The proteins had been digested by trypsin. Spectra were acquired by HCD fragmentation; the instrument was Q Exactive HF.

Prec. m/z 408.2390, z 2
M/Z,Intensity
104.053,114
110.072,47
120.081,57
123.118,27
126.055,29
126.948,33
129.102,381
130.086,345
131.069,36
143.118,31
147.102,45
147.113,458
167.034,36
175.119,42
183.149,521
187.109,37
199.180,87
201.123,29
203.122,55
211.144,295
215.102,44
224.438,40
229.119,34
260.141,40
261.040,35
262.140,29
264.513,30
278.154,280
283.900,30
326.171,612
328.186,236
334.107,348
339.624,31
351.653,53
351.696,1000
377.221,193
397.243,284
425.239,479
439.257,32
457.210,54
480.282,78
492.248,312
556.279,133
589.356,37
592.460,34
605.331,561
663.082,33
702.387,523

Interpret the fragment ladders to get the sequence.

The precursor is at m/z 408.2390, its charge is 2+, and its neutral mass is 814.463 Da.

The y ions, taken from the C-terminus, build up from water plus a proton (19.018):
y1 147.113: +128.095 = K
y2 278.154: +131.041 = M
y3 377.221: +99.067 = V
y4 492.248: +115.027 = D
y5 605.331: +113.083 = L/I
y6 702.387: +97.056 = P
Step from the final y ion to the whole peptide (MH+): 113.08 = L/I

b ions in order from the N-terminus, measured from a proton (1.007):
b2 211.144: +210.137 = a gap that could be L/I + P
b4 439.257: +228.113 = a gap that could be D + L/I, or E + V, or M + P
MH+ - H2O - last b ion: 358.20 = a gap, left open

The spectrum matches LPLDVMK, whose calculated mass is 814.462 Da. Caveat: nothing in these steps tells L from I.

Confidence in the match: 0.99
Identified fragments:
imm(M)	104.053
y1-18	129.102
y1-17	130.086
y1	147.113
a2	183.149
int. DV-28	187.109
int. LD-28	201.123
b2	211.144
int. DV	215.102
int. LD	229.119
y2-18	260.141
y2	278.154
int. PLD	326.171
int. LDV	328.186
y6(2+)	351.696
y3	377.221
int. PLDV	425.239
b4	439.257
y4	492.248
int. PLDVM	556.279
y5	605.331
y6	702.387